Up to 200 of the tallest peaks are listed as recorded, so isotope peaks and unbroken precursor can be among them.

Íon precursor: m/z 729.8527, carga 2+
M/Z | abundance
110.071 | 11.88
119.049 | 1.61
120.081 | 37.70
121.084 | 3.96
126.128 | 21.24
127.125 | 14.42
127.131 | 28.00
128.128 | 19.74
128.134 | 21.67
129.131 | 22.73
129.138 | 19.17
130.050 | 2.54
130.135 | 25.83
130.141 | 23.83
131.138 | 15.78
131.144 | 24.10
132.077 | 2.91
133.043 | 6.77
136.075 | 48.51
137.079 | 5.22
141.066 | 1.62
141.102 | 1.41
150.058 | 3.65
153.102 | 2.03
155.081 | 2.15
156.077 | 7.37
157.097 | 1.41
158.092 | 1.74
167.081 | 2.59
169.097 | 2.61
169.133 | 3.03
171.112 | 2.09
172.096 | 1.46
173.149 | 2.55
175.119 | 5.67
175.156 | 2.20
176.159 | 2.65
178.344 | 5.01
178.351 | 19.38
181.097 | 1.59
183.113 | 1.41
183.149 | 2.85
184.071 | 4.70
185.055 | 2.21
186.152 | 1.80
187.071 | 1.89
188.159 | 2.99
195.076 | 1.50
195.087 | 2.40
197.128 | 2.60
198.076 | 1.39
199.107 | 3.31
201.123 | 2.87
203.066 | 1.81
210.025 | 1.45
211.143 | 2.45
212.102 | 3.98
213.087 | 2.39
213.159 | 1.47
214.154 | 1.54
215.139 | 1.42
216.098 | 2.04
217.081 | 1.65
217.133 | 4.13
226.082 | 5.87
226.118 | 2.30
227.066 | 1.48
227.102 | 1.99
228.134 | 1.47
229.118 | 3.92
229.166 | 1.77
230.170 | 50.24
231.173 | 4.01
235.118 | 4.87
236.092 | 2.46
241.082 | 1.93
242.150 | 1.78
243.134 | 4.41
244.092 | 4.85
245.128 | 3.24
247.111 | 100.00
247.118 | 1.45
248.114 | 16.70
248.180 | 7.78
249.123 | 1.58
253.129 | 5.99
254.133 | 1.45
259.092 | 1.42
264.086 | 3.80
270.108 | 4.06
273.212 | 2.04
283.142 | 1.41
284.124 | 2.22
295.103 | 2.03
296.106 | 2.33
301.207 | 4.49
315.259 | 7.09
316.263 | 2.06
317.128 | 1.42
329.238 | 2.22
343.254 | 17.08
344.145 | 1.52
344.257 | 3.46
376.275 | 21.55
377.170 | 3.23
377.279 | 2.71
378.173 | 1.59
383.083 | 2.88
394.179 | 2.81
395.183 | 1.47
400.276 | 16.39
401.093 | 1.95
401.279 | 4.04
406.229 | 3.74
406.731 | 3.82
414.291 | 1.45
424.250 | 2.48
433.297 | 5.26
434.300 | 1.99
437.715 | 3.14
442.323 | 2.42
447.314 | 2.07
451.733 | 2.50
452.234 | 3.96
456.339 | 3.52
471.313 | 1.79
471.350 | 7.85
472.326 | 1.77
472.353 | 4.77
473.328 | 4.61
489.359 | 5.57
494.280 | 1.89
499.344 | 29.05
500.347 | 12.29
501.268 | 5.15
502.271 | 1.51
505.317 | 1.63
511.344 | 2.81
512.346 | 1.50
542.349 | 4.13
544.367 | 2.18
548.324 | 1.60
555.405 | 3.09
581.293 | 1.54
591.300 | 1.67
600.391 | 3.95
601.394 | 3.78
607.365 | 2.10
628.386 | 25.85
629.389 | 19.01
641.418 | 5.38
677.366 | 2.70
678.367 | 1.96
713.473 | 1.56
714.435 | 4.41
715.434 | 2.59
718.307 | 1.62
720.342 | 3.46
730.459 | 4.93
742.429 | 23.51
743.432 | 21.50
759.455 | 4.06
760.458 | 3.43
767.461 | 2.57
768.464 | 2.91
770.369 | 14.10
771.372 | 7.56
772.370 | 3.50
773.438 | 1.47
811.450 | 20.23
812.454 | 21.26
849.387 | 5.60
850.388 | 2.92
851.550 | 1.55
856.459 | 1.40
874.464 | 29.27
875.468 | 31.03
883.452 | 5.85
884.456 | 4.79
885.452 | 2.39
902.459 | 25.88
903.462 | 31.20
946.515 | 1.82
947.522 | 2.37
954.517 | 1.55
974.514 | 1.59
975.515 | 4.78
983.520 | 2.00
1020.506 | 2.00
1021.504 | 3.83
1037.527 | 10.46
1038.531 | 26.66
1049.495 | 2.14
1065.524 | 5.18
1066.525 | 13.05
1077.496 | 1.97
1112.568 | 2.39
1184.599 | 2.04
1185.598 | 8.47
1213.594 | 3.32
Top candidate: (tmt)-LGVENC(cam)YFPM (confident)
Mods: a TMT 6/10/11-plex tag on the N-terminus and carbamidomethylation on C6
Formula: C63[13C]4H100N13[15N]O18S2
Calculated mass: 1457.6886 Da
Bonds covered: 9 of 9
Protein match: Bifunctional glutamate/proline--tRNA ligase (EPRS1, P07814)
Protein's organism: Homo sapiens
Observed mass: 1457.691 Da
Peptide ends: one end was not made by the enzyme
Peak identities: y1 150.058, y2 247.111, y3 394.179, b1 343.254, b2 400.276, b3 499.344, b4 628.386, b5 742.429, b6 902.459, b7 1065.524, a1 315.259, a3 471.350, a4 600.391, a5 714.435, a6 874.464, a7 1037.527, Imm-F 120.081, Imm-C(cam) 133.043, Imm-Y 136.075, tag ion 230.170, tag reporter 126.128, tag reporter 127.125, tag reporter 127.131, tag reporter 128.128, tag reporter 128.134, tag reporter 129.131, tag reporter 129.138, tag reporter 130.135, tag reporter 130.141, tag reporter 131.138, tag reporter 131.144, Imm-F isotope 121.084, Imm-Y isotope 137.079, tag ion isotope 231.173, y2 isotope 248.114, a1 isotope 316.263, b1 isotope 344.257, y3 isotope 395.183, b2 isotope 401.279, a3 isotope 472.353, b3 isotope 500.347, b4 isotope 629.389, a5 isotope 715.434, b5 isotope 743.432, a6 isotope 875.468

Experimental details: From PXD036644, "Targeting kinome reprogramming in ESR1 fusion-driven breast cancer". The study covers Homo sapiens and Mus musculus. Sample conditions: material: patient-derived xenograft tumor; clinical group: ER-positive breast cancer; fraction: 05. Digestion: trypsin. Acquisition details: instrument LTQ Orbitrap, fragmentation HCD.